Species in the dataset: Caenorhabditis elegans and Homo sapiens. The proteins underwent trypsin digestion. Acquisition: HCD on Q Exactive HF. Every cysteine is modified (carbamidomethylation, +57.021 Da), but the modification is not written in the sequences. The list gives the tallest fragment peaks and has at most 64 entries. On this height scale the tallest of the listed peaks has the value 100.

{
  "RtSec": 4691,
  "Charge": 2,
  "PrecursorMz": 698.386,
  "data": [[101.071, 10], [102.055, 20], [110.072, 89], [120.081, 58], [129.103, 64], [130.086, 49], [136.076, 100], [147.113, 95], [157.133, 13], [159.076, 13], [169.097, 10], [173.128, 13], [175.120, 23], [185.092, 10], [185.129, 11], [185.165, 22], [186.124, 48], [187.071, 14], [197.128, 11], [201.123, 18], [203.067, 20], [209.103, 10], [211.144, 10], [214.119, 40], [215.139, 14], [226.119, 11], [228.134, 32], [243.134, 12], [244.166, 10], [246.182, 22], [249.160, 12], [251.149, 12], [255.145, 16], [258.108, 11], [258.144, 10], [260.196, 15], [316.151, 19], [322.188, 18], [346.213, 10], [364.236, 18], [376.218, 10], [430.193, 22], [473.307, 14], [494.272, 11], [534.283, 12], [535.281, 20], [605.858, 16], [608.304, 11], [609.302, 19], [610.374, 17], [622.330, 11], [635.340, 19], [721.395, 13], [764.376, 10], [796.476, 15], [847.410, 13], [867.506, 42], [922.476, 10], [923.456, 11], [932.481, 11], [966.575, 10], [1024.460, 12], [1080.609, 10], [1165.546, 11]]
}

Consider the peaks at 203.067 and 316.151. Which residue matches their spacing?
gap=113.084; residue=leucine or isoleucine (L/I); residue mass=113.084

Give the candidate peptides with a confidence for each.
SDINVASVHVQVK 0.99

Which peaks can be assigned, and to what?
Imm-Q = 101.07, Imm-H = 110.07, y1-H2O = 129.10, y1-NH3 = 130.09, y1 = 147.11, b2 = 203.07, y2 = 246.18, int VAS = 258.14, b3 = 316.15, b4 = 430.19, y4 = 473.31, y5 = 610.37, y7 = 796.48, y8 = 867.51, b9 = 923.46, y9 = 966.58, y10 = 1080.61